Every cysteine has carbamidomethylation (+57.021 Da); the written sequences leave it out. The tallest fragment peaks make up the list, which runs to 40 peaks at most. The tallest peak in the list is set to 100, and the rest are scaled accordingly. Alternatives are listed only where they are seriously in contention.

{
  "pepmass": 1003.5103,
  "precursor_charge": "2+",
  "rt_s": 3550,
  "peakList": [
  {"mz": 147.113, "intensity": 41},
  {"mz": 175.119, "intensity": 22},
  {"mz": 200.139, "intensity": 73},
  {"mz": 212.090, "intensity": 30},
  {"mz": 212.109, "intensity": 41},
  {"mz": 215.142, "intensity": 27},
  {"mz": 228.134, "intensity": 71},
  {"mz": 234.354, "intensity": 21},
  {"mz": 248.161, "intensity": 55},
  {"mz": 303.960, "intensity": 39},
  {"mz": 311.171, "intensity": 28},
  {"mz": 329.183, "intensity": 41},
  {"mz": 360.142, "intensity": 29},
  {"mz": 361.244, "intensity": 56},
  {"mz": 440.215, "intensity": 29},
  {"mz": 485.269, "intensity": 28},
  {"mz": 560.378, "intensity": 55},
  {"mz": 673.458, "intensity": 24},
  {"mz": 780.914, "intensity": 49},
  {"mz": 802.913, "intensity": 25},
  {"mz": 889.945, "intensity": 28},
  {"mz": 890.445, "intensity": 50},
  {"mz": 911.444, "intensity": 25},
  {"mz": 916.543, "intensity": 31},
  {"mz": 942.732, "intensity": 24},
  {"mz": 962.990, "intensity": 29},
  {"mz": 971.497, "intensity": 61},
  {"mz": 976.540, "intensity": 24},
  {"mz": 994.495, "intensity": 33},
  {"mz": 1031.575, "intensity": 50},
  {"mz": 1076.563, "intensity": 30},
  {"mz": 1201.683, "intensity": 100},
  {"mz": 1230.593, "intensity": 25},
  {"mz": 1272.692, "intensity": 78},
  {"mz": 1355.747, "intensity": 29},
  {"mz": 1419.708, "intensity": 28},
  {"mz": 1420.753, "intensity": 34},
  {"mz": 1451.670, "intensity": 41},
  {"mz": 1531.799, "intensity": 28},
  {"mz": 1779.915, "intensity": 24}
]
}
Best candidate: NLTEEM(ox)AGLDENIAKLTK
Conf.: 99%
Calculated monoisotopic mass: 2005.0038 Da
Mass error: +1.1 ppm
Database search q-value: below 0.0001
Residues the ladder does not order: N1-L2, E4-A7, G8-L9, E11-N12, A14-K15
Fragment annotation:
mz,ion
147.113,y1
200.139,a2
228.134,b2
248.161,y2
311.171,b3-H2O
329.183,b3
360.142,int. TEE
361.244,y3
440.215,b4-H2O
560.378,y5
673.458,y6
889.945,y16^2
890.445,y16^2+i
911.444,b9-CH4SO
916.543,y8
994.495,parent-H2O^2
1031.575,y9
1201.683,y11
1355.747,y13-CH4SO

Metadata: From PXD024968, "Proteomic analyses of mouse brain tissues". The sample originates from Mus musculus. Proteins were digested with trypsin. Acquisition: HCD on Q Exactive HF.